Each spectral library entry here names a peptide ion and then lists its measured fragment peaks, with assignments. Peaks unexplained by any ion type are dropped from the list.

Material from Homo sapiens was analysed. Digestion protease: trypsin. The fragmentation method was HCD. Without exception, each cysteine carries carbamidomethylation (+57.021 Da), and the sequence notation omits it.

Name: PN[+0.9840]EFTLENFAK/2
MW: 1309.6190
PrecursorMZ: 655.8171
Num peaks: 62
120.081 632 imm. F
129.102 446 y1-H2O
130.086 396 y1-NH3
147.113 420 y1
185.092 382 a2
187.145 53 internal TL-CO
195.077 95 b2-H2O
200.140 72 y2-H2O
201.124 88 y2-NH3
213.087 999 b2
215.139 112 internal TL
217.082 165 internal N[+0.9840]E-CO
218.150 348 y2
221.129 65 internal FT-CO
226.083 97 internal EN-H2O
231.113 67 internal FT-H2O
234.124 110 internal NF-CO
243.134 68 internal LE
244.093 133 internal EN
245.077 230 internal N[+0.9840]E
249.123 156 internal FT
262.118 132 internal NF
277.118 74 internal EF
314.134 337 a3
324.119 81 b3-H2O
333.156 101 internal NFA
342.129 892 b3
344.181 53 internal TLE
357.177 172 internal LEN
365.218 314 y3
373.151 79 internal ENF-H2O
391.161 89 internal ENF
392.144 121 internal N[+0.9840]EF
458.226 51 internal TLEN
461.203 197 a4
462.234 97 y4-NH3
476.251 56 y8-H2O^2+
479.261 607 y4
489.198 200 b4
491.252 73 internal EFTL
493.192 135 internal N[+0.9840]EFT
504.244 48 internal LENF
572.235 252 b5-H2O
590.245 145 b5
590.292 61 y5-H2O
608.303 407 y5
675.332 57 a6
685.317 90 b6-H2O
703.330 127 b6
721.388 328 y6
804.377 54 a7
822.435 526 y7
832.375 186 b7
929.387 96 b8-NH3
946.414 291 b8
951.490 50 y8-H2O
969.503 425 y8
1065.484 65 a9
1093.475 62 b9
1098.547 187 y9
1196.537 92 y10-NH3
1213.573 523 y10
Confidence in the match: 0.99